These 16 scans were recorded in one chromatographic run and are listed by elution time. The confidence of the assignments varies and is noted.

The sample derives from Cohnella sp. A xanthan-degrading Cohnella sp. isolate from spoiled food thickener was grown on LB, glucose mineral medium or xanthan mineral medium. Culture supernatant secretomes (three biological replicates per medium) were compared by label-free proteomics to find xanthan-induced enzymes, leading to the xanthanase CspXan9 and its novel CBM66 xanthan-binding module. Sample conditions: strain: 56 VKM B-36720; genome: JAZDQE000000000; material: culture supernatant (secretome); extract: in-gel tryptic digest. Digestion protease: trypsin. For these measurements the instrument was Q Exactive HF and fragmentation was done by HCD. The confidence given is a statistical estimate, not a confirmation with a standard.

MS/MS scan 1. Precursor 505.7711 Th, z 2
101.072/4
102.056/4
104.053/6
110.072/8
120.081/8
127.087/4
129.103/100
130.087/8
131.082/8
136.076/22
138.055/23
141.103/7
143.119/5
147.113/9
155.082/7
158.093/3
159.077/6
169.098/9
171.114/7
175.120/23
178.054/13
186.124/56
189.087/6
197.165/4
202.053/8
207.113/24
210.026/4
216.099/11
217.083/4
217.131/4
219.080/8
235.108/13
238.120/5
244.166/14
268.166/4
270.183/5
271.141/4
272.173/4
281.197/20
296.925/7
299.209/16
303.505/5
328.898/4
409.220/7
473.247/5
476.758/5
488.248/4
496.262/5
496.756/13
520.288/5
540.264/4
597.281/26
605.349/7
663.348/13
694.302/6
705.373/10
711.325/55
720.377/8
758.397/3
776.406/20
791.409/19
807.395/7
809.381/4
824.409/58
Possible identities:
1. GKLNGMSFR with an M+1 precursor 99%
PTMs: none
Calculated mass: 1008.5175 Da
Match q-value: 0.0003
Protein: Glyceraldehyde-3-phosphate dehydrogenase (gap, A0ABT6TRD7)
Fragment assignments:
104.053	immonium M
120.081	immonium F
158.093	y1-NH3
169.098	b2-NH3
175.120	y1
186.124	b2
207.113	SF-CO internal
219.080	MS internal
235.108	SF internal
281.197	b3-H2O
299.209	b3
409.220	y3
476.758	y8++
496.262	p-H2O++
496.756	p-NH3++
540.264	y4
597.281	y5
694.302	y6-NH3
711.325	y6
824.409	y7

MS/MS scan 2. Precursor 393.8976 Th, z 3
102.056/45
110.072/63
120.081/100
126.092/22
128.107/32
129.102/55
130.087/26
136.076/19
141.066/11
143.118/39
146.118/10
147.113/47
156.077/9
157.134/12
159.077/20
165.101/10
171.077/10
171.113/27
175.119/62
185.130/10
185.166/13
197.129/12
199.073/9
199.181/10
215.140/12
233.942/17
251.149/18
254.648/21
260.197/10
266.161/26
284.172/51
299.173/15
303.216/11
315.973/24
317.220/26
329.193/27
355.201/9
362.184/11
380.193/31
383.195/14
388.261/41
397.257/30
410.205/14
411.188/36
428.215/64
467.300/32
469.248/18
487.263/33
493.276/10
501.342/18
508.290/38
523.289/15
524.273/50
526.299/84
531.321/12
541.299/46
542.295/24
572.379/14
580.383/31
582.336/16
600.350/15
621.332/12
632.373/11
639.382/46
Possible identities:
1. [+42.0106]-KQELIELHK 90%
PTMs: acetylation on the N-terminus
Calculated mass: 1178.6659 Da
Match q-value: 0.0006
Protein: Small ribosomal subunit protein uS15 (rpsO, A0ABT6TJP5)
Fragment assignments:
102.056	immonium E
110.072	immonium H
129.102	y1-H2O
130.087	y1-NH3
143.118	a1
147.113	y1
171.113	b1
251.149	LH internal
254.648	y4-H2O++
266.161	y2-H2O
284.172	y2
299.173	b2
362.184	ELH-H2O internal
380.193	ELH internal
397.257	y3
410.205	b3-H2O
411.188	b3-NH3
428.215	b3
493.276	IELH internal
508.290	y4-H2O
523.289	b4-H2O
524.273	b4-NH3
526.299	y4
541.299	b4
639.382	y5

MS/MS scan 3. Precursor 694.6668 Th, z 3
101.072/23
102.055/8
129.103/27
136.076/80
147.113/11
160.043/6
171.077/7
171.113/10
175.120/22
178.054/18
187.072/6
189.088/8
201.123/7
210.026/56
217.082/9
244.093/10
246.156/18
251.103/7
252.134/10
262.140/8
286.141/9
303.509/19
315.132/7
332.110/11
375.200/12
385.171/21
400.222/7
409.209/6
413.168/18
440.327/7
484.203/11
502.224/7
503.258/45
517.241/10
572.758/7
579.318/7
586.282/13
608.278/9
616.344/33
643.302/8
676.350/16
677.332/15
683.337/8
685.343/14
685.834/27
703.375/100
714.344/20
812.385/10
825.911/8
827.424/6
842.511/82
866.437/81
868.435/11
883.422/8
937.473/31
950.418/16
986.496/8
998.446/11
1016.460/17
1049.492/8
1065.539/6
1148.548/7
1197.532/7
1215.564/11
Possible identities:
1. ESDVAKAEADQAYSIQEAR with an M+1 precursor 99%
PTMs: none
Calculated mass: 2079.9709 Da
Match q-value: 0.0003
Protein: Flotillin family protein (KB449_15910, A0ABT6TI35)
Fragment assignments:
101.072	immonium Q
102.055	a1
136.076	immonium Y
171.113	VA internal
175.120	y1
187.072	AD internal
189.088	a2
201.123	SI internal
217.082	b2
244.093	DQ internal
246.156	y2
251.103	YS internal
252.134	y4++
286.141	DVA internal
315.132	ADQ internal
332.110	b3
375.200	y3
400.222	AKAE internal
413.168	b4-H2O
484.203	b5-H2O
502.224	b5
503.258	y4
572.758	b11++
608.278	b12++
616.344	y5
683.337	b7-H2O
703.375	y6
812.385	b8-H2O
825.911	y15++
866.437	y7
883.422	b9-H2O
937.473	y8
998.446	b10-H2O
1016.460	b10
1065.539	y9
1197.532	b12-H2O
1215.564	b12

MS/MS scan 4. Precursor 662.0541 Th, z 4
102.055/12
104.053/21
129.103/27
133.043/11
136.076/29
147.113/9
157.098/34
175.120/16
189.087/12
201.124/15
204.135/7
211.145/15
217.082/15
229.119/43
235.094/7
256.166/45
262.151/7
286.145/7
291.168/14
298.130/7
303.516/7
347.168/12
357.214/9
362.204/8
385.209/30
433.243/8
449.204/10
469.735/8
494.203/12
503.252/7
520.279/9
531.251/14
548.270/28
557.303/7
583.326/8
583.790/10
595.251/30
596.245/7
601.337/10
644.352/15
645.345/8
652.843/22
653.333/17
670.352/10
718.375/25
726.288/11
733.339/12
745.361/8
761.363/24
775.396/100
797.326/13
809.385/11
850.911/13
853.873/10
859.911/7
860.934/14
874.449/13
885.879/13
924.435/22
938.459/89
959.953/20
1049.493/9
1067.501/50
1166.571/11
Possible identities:
1. RLETTC[+57.0215]IYVTHDQTEAMTM[+15.9949]GDR with an M+1 precursor 99%
PTMs: carbamidomethylation on C6 and oxidation on M19
Calculated mass: 2643.1727 Da
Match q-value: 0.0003
Fragment assignments:
102.055	immonium E
104.053	immonium M
133.043	immonium C(cam)
136.076	immonium Y
175.120	y1
298.130	y5++
347.168	y3
494.203	y4
531.251	y5-CH4SO
583.326	b5-H2O
595.251	y5
601.337	b5
726.288	y6
745.361	b12++
761.363	b6
797.326	y7
809.385	b13++
850.911	b14-H2O++
853.873	y15-CH4SO++
859.911	b14++
874.449	b7
885.879	y15++
924.435	b15++
959.953	b16++

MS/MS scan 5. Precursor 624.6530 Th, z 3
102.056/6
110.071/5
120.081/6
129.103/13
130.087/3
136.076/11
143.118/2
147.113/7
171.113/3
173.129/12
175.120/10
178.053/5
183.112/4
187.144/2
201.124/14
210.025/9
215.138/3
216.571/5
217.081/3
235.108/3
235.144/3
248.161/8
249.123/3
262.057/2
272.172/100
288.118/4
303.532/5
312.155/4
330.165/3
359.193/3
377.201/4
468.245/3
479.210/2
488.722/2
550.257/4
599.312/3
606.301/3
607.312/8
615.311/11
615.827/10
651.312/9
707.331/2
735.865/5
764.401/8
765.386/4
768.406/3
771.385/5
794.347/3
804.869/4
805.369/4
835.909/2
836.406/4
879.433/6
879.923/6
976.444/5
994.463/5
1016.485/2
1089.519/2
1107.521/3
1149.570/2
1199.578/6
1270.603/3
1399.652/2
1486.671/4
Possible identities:
1. LSEAPSHGQSIITYDPR with an M+1 precursor 99%
PTMs: none
Calculated mass: 1869.9221 Da
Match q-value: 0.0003
Protein: AAA family ATPase (KB449_31330, A0ABT6TTF9)
Fragment assignments:
102.056	immonium E
110.071	immonium H
136.076	immonium Y
173.129	a2
175.120	y1
183.112	b2-H2O
187.144	IT-CO internal
201.124	b2
215.138	IT internal
217.081	SE internal
272.172	y2
288.118	SEA internal
312.155	b3-H2O
330.165	b3
488.722	b10-H2O++
550.257	y4
651.312	y5
735.865	y13++
764.401	y6
771.385	y14++
835.909	y15++
836.406	y15++ iso1
879.433	y16++
976.444	b10-H2O
994.463	b10
1089.519	b11-H2O
1107.521	b11
1149.570	y10

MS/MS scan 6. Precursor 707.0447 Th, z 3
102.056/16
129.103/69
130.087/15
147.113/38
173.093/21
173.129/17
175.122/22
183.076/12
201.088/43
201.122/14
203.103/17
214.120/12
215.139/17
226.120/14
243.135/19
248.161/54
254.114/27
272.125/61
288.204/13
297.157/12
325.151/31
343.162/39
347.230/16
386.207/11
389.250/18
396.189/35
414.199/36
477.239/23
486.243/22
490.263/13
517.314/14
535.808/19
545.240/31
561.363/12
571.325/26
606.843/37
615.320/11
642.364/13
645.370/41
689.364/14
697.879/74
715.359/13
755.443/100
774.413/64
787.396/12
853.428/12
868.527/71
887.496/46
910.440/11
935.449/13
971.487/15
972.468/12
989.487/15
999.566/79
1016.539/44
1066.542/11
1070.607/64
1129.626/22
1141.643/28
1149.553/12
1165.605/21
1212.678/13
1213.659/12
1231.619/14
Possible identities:
1. TTLKNDNTTLEIEQQTLR with an M+1 precursor 99%
PTMs: none
Calculated mass: 2117.0964 Da
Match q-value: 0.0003
Protein: Toxic anion resistance protein (KB449_22275, A0ABT6TN04)
Fragment assignments:
102.056	immonium E
175.122	y1
203.103	b2
288.204	y2
389.250	y3
486.243	b9-H2O++
517.314	y4
645.370	y5
774.413	y6
787.396	b7
887.496	y7
971.487	b9-H2O
972.468	b9-NH3
989.487	b9
1016.539	y8
1129.626	y9
1231.619	b11

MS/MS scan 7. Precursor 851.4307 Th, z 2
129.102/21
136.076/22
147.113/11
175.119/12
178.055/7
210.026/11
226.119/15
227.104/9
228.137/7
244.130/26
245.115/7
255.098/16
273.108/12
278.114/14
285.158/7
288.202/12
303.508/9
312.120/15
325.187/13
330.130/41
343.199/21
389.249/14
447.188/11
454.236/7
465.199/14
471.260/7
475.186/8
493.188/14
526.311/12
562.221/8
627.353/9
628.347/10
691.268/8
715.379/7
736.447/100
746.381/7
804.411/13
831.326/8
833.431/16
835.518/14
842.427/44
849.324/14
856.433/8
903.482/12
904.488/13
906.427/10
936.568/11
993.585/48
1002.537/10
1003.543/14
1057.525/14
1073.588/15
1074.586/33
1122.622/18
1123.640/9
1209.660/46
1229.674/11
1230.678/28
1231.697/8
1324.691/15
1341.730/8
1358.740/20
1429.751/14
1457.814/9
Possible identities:
1. [+42.0106]-TEGYSEGTVPLHTLR 80%
Fragment assignments:
136.076	immonium Y
175.119	y1
245.115	a2
255.098	b2-H2O
273.108	b2
288.202	y2
312.120	b3-H2O
330.130	b3
389.249	y3
465.199	a4
475.186	b4-H2O
493.188	b4
526.311	y4
562.221	b5-H2O
691.268	b6-H2O
715.379	y13++
736.447	y6
835.518	y7
842.427	p-H2O++
849.324	b8-H2O
936.568	y8
993.585	y9
1122.622	y10
1209.660	y11
1429.751	y13

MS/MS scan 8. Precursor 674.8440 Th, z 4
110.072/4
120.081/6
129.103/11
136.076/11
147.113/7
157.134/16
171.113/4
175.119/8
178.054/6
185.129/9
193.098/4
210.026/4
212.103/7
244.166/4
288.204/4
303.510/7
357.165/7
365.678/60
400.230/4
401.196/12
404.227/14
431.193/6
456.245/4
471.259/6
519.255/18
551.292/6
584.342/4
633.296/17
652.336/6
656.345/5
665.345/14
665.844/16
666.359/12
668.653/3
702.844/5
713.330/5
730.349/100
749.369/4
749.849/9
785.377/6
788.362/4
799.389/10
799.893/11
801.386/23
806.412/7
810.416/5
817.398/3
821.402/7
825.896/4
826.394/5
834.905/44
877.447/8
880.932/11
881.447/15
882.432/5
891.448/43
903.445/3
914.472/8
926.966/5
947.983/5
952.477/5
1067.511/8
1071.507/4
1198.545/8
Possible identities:
1. AQTHLTSAAADMKGDVAILAPNDGTAR with an M+1 precursor 99%
PTMs: none
Calculated mass: 2694.3395 Da
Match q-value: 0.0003
Protein: Sugar ABC transporter substrate-binding protein (chvE, A0ABT6TLF7)
Fragment assignments:
110.072	immonium H
157.134	AI-CO internal
171.113	VA internal
175.119	y1
185.129	AI internal
212.103	PN internal
357.165	y7-NH3++
365.678	y7++
401.196	y8++
404.227	y4
519.255	y5
551.292	b5
633.296	y6
652.336	b6
713.330	y7-NH3
730.349	y7
749.849	b15++
799.389	b16++
799.893	b16++ iso1
801.386	y8
806.412	y16-NH3++
810.416	b8
817.398	b25+++
825.896	b17-H2O++
826.394	b17-NH3++
834.905	b17++
881.447	b9
882.432	b18-H2O++
891.448	b18++
914.472	y9
947.983	b19++
952.477	b10
1067.511	b11
1198.545	b12

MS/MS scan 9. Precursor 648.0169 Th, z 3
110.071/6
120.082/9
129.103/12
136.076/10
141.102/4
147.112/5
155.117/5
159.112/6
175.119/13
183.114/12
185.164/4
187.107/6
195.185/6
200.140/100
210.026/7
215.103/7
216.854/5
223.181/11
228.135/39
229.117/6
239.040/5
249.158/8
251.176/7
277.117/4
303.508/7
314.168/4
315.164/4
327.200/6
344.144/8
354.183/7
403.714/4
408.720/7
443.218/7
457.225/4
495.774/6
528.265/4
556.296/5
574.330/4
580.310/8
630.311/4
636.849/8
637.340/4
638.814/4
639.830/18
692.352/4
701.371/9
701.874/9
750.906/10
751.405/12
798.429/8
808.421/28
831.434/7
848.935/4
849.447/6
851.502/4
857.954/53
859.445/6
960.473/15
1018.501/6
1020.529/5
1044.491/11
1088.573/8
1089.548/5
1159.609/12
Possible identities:
1. NIVDVEIAKEQQ[+0.9840]TNALR 55%
2. NIVDVEIAKEQ[+0.9840]QTNALR 40%
Too few site-determining ions to place the modification firmly.
Protein: Protein-export membrane protein SecF (secF, A0ABT6TGD8)
Fragment assignments (top candidate):
175.119	y1
187.107	VD-CO internal
200.140	a2
215.103	VD internal
228.135	b2
229.117	VE internal
327.200	b3
344.144	DVE internal
443.218	VDVE internal
574.330	y5
580.310	y10++
636.849	y11++
701.371	y12++
701.874	y12++ iso1
750.906	y13++
751.405	y13++ iso1
808.421	y14++
831.434	y7
849.447	y15-NH3++
857.954	y15++
960.473	y8
1088.573	y9
1159.609	y10

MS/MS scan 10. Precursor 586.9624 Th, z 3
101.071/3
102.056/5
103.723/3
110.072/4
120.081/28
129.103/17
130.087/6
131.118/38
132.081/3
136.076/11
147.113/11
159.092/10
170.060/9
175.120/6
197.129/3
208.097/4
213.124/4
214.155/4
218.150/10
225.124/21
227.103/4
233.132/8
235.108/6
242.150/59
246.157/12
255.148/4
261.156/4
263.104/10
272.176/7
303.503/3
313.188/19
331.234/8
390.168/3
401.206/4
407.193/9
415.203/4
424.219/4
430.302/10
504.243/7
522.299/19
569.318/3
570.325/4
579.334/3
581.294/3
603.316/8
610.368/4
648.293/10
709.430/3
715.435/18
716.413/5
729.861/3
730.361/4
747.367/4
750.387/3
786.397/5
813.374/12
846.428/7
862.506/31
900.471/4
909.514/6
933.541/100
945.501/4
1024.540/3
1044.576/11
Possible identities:
1. WLDRFQVPEYYNK with an M+1 precursor 95%
PTMs: none
Calculated mass: 1756.8573 Da
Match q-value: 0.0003
Protein: ABC transporter ATP-binding protein (KB449_26205, A0ABT6TRB0)
Fragment assignments:
101.071	immonium Q
102.056	immonium E
120.081	immonium F
129.103	y1-H2O
130.087	y1-NH3
136.076	immonium Y
147.113	y1
159.092	immonium W
261.156	y2
272.176	a2
407.193	y6++
415.203	b3
424.219	y3
729.861	y11++
730.361	y11++ iso1
786.397	y12++
813.374	y6
846.428	b6
945.501	b7
1024.540	b8-H2O

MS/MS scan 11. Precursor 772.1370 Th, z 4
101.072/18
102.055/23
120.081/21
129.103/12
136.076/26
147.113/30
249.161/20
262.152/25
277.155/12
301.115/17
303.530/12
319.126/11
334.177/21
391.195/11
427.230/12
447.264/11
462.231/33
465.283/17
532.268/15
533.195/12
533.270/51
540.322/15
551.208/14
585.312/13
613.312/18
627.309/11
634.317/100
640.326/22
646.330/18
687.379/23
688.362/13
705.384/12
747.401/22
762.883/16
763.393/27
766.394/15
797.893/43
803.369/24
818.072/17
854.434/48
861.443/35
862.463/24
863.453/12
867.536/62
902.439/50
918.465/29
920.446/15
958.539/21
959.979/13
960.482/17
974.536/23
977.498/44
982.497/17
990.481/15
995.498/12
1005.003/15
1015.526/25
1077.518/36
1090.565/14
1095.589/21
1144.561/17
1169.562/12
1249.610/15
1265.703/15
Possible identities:
1. M[+15.9949]GAVQNRLEHTINNLQTASENLTAAESR with an M+1 precursor 95%
PTMs: oxidation on M1
Calculated mass: 3083.5054 Da
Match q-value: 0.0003
Protein: Flagellin (KB449_35815, A0ABT6TU15)
Fragment assignments:
101.072	immonium Q
102.055	immonium E
262.152	y2
391.195	y3
462.231	y4
532.268	b14+++
533.270	y5
627.309	b11++
634.317	y6
646.330	b17+++
747.401	y7
797.893	b14++
854.434	b15++
861.443	y8
918.465	b16++
959.979	b17-H2O++
960.482	b17-NH3++
990.481	y9
995.498	b18-H2O++
1077.518	y10
1169.562	b21++
1249.610	y12

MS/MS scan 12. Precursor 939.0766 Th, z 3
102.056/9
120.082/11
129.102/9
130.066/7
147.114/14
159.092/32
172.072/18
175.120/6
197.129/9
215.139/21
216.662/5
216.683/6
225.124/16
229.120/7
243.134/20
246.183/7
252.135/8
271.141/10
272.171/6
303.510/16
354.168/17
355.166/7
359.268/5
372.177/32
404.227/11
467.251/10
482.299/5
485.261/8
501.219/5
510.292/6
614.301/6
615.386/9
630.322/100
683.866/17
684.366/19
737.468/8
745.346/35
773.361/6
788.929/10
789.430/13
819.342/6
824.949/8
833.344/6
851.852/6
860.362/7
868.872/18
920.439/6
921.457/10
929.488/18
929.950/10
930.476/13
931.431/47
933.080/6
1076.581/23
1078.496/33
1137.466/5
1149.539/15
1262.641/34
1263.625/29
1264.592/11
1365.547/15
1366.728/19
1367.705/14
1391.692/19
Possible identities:
1. GNVEEPEHDGTAEWNAFWDPEGTAR with an M+1 precursor 90%
PTMs: none
Calculated mass: 2813.1954 Da
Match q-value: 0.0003
Protein: Nucleoside hydrolase (KB449_10015, A0ABT6TEN3)
Fragment assignments:
102.056	immonium E
120.082	immonium F
159.092	immonium W
172.072	b2
175.120	y1
271.141	b3
404.227	y4
630.322	y6
745.346	y7
833.344	b15++
860.362	b16-NH3++
868.872	b16++
931.431	y8
1078.496	y9
1149.539	y10
1365.547	b13

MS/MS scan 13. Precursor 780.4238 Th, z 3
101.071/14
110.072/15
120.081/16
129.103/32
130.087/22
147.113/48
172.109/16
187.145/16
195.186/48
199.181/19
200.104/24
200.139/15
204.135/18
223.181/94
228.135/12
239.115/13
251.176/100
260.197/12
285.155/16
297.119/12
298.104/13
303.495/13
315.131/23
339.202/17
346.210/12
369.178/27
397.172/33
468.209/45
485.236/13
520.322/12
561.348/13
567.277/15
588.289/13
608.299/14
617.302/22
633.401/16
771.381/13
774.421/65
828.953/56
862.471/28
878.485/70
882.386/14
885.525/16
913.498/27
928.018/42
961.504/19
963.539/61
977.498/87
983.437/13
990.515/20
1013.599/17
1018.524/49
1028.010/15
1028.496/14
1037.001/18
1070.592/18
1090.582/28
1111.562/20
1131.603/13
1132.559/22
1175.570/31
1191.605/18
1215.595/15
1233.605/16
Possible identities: unidentified

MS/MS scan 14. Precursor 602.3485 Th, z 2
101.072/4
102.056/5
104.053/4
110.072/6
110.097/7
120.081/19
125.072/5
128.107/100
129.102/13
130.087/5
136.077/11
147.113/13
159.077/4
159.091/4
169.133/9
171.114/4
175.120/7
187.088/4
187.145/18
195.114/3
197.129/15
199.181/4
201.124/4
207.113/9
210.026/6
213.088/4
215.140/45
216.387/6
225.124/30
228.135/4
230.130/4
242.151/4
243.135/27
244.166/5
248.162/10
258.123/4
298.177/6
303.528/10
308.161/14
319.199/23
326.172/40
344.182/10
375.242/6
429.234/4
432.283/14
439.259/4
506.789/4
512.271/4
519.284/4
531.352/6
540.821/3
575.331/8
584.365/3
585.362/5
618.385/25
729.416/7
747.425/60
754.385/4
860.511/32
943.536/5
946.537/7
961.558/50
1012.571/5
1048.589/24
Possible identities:
1. [+42.0106]-LSTIESVIATK 85%
PTMs: acetylation on the N-terminus
Calculated mass: 1202.6758 Da
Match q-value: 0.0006
Protein: Lrp/AsnC family transcriptional regulator (KB449_06660, A0ABT6TFM0)
Fragment assignments:
102.056	immonium E
128.107	a1
129.102	y1-H2O
130.087	y1-NH3
147.113	y1
215.140	a2
225.124	b2-H2O
243.135	b2
248.162	y2
319.199	y3
326.172	b3-H2O
344.182	b3
429.234	IESV internal
432.283	y4
439.259	b4-H2O
531.352	y5
618.385	y6
729.416	y7-H2O
747.425	y7
860.511	y8
961.558	y9
1048.589	y10

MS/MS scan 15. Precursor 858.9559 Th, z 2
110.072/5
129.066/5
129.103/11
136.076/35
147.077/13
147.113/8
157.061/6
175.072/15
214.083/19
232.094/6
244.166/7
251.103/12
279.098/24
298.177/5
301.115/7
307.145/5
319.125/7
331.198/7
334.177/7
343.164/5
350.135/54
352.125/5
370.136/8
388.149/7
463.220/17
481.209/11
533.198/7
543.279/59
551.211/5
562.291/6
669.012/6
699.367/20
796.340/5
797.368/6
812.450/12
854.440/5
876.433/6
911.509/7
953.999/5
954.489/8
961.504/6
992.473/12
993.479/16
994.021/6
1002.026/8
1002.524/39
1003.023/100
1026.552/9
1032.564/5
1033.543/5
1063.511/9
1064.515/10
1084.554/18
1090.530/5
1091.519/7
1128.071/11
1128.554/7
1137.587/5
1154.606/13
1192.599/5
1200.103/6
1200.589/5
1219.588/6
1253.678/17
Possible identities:
1. DYAIVQDVIGVPDSPK with an M+1 precursor 99%
PTMs: none
Calculated mass: 1714.8778 Da
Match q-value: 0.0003
Protein: ATP synthase gamma chain (atpG, A0ABT6TTS4)
Fragment assignments:
129.103	y1-H2O
136.076	immonium Y
147.113	y1
244.166	y2
251.103	a2
279.098	b2
331.198	y3
343.164	VQD internal
350.135	b3
463.220	b4
543.279	y5
562.291	b5
699.367	y7
812.450	y8
1026.552	y10
1137.587	y11-NH3
1154.606	y11
1253.678	y12

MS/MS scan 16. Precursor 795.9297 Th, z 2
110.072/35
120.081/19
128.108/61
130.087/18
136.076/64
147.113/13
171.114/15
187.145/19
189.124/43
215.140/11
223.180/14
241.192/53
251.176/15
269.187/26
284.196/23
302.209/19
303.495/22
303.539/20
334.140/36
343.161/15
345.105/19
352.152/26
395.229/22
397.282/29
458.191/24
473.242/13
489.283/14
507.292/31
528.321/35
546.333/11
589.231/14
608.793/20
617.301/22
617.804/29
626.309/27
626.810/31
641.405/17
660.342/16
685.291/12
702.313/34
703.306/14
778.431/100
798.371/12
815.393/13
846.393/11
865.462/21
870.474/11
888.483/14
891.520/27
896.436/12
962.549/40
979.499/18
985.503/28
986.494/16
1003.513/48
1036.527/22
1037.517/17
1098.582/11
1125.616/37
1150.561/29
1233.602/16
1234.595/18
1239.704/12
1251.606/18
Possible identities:
1. TSYLYAIPMVLYR with an M+1 precursor 90%
PTMs: none
Calculated mass: 1588.8323 Da
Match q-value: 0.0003
Protein: Acetate kinase (ackA, A0ABT6TI56)
Fragment assignments:
136.076	immonium Y
334.140	b3-H2O
352.152	b3
778.431	y6
891.520	y7
962.549	y8
1125.616	y9